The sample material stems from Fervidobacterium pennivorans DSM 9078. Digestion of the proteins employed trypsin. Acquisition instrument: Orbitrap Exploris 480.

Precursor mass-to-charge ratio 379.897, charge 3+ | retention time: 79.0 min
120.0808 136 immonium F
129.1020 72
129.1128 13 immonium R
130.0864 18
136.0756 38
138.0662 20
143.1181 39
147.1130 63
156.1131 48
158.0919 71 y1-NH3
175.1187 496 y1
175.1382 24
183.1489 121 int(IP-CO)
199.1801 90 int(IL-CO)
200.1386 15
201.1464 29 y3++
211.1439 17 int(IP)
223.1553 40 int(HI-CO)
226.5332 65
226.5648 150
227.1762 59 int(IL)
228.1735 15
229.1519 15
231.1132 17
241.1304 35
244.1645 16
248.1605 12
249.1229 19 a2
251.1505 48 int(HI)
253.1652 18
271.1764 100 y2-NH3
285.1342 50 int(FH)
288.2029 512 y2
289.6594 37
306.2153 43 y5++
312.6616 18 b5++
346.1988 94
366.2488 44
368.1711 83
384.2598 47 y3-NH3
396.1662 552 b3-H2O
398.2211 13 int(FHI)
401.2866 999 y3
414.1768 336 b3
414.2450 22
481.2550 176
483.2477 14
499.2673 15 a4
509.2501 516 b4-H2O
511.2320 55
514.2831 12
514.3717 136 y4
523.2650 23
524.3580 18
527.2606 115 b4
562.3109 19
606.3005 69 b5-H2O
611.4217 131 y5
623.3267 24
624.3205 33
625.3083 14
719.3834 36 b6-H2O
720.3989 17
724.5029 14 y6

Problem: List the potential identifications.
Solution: EFHIPILLR - high